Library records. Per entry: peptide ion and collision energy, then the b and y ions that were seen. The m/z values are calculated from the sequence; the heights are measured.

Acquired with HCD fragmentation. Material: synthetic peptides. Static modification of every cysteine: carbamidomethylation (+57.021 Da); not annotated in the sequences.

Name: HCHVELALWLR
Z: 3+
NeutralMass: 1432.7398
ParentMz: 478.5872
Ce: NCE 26
mass: [175.119,218.082,237.645,267.616,288.203,294.187,298.097,332.137,386.247,388.679,424.198,435.156,474.282,480.740,534.224,587.366,648.848,658.404,663.267,771.488,776.351,847.388,900.530,960.472]
ab: [12,7,2,19,14,7,8,100,2,71,50,41,67,9,11,68,8,75,33,54,11,16,29,6]
annotation: ["y1","b3^2","y3^2","b4^2","y2","y4^2","b2","b5^2","y6^2","b6^2","b7^2","b3","y3","b8^2","b4","y4","y10^2","y5","b5","y6","b6","b7","y7","b8"]

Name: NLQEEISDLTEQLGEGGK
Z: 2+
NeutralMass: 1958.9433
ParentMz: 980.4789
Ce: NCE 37
mass: [147.113,204.134,228.134,261.156,356.193,390.198,447.220,485.235,560.304,614.278,688.362,817.405,918.453,1031.537,1146.564,1233.596,1346.680,1475.722,1604.765]
ab: [23,19,47,61,54,14,100,22,61,15,28,32,37,23,15,46,15,9,7]
annotation: ["y1","y2","b2","y3","b3","y4","y5","b4","y6","b5","y7","y8","y9","y10","y11","y12","y13","y14","y15"]

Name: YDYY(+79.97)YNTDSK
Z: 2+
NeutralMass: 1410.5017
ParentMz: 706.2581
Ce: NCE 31
mass: [147.113,234.145,279.098,349.172,442.161,450.219,564.262,567.213,685.191,727.326,970.355,1133.419,1248.446]
ab: [21,47,79,19,13,25,32,56,20,100,80,73,45]
annotation: ["y1","y2","b2","y3","b3","y4","y5","y8^2","b4","y6","y7","y8","y9"]

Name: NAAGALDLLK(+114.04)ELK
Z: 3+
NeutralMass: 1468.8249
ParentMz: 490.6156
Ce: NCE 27
mass: [147.113,186.087,257.124,260.197,314.146,316.192,372.734,385.183,389.239,429.276,486.790,498.267,541.304,543.332,578.850,607.361,613.294,631.377,642.880,678.398,726.378,744.461,857.545,972.572,1085.656,1210.643,1213.715]
ab: [27,50,14,22,4,8,14,9,25,14,10,4,8,33,13,36,18,100,44,12,6,67,29,55,13,1,2]
annotation: ["y1","b2","b3","y2","b4","y4^2","y5^2","b5","y3","y6^2","y7^2","b6","b10^2","y8^2","y9^2","y10^2","b7","y4","y11^2","y12^2","b8","y5","y6","y7","y8","b11","y10"]

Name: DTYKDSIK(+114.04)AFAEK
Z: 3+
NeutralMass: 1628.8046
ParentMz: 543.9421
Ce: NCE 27
mass: [147.113,217.082,276.155,347.193,380.145,404.222,460.764,494.261,504.280,508.240,533.264,561.793,565.298,568.783,623.267,625.841,642.317,707.372,710.299,757.896,807.436,823.383,1065.521,1122.579]
ab: [21,27,9,26,2,40,7,45,6,3,7,2,96,3,17,25,3,100,37,6,42,28,3,10]
annotation: ["y1","b2","y2","y3","b3","y6^2","y7^2","y4","y8^2","b4","b8^2","y9^2","y5","b9^2","b5","y10^2","b10^2","y11^2","b6","y12^2","y6","b7","b8","y9"]

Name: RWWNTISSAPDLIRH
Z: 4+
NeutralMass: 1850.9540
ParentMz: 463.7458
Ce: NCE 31
mass: [156.077,265.137,269.677,312.178,322.159,343.188,372.682,375.716,411.235,425.262,454.751,498.267,529.267,538.346,554.809,643.310,653.373,744.358,750.426,821.463,908.495,995.527]
ab: [22,3,5,10,2,12,8,100,25,16,8,28,15,19,2,33,21,42,59,8,4,5]
annotation: ["y1","b3^2","y4^2","y2","b4^2","b2","b5^2","y6^2","y7^2","y3","y8^2","y9^2","b3","y4","y10^2","b4","y5","b5","y6","y7","y8","y9"]

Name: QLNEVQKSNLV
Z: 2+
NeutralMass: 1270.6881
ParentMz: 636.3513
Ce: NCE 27
mass: [118.086,231.170,242.150,356.193,432.245,464.248,485.235,515.780,521.270,560.340,572.322,577.812,584.304,688.399,712.362,787.467,840.457,916.510,927.489,1030.553,1041.532,1143.637,1154.616]
ab: [21,50,79,17,4,4,25,4,42,54,12,46,25,71,21,58,4,29,12,100,25,8,8]
annotation: ["y1","y2","b2","b3","y4","b8^2","b4","y9^2","b9^2","y5","y10^2","b10^2","b5","y6","b6","y7","b7","y8","b8","y9","b9","y10","b10"]

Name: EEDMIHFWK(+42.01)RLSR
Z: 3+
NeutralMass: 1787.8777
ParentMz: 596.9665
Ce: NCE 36
mass: [175.119,259.092,262.151,351.224,374.119,375.235,444.264,517.798,586.328,642.870,708.390,765.904,830.425,887.521,1034.589]
ab: [11,1,3,3,9,4,14,56,100,43,26,46,8,3,3]
annotation: ["y1","b2","y2","y5^2","b3","y3","y6^2","y7^2","y8^2","y9^2","y10^2","y11^2","y12^2","y6","y7"]

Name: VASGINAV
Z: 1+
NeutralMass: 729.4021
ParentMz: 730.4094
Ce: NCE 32
mass: [171.113,189.123,258.145,303.166,315.166,416.250,428.250,542.293,613.330]
ab: [13,6,23,19,100,3,24,10,27]
annotation: ["b2","y2","b3","y3","b4","y4","b5","b6","b7"]

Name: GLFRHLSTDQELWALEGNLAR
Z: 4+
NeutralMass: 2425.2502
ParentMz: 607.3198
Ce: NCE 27
mass: [175.119,246.156,330.177,359.240,386.719,422.238,428.883,466.577,473.283,474.282,514.270,515.277,528.604,530.305,552.283,578.299,611.341,642.820,659.347,699.362,700.370,724.425,772.431,792.402,811.457,827.920,843.468,884.462,912.505,1027.532,1029.548,1034.516,1284.633,1397.717]
ab: [5,8,2,3,10,3,2,1,8,2,4,4,11,80,4,15,2,92,77,100,29,4,45,39,1,77,29,10,1,4,9,1,2,2]
annotation: ["y1","y2","y6^2","y3","y7^2","y8^2","b11^3","b12^3","y4","b4","b9^2","y9^2","b13^3","y5","b14^3","b10^2","b5","b11^2","y6","b12^2","y12^2","b6","y7","b13^2","b7","b14^2","y8","b15^2","b8","b9","y9","b18^2","b11","b12"]

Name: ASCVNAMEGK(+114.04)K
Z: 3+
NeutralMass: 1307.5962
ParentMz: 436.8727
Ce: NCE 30
mass: [147.113,159.076,195.129,319.107,353.681,389.200,389.251,418.175,446.272,532.218,575.315,581.753,603.255,706.355,777.392,891.435,990.504]
ab: [43,37,6,21,10,8,58,8,79,34,100,7,43,56,61,47,6]
annotation: ["y1","b2","y2^2","b3","y5^2","y6^2","y2","b4","y3","b5","y4","b10^2","b6","y5","y6","y7","y8"]

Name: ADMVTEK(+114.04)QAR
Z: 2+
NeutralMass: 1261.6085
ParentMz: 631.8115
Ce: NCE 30
mass: [175.119,187.071,246.156,318.112,374.215,417.180,423.725,473.259,518.228,538.779,596.293,616.353,745.395,846.443,945.511,1076.552]
ab: [8,6,6,32,8,5,5,7,3,6,2,17,22,100,23,7]
annotation: ["y1","b2","y2","b3","y3","b4","y6^2","y7^2","b5","y8^2","y9^2","y4","y5","y6","y7","y8"]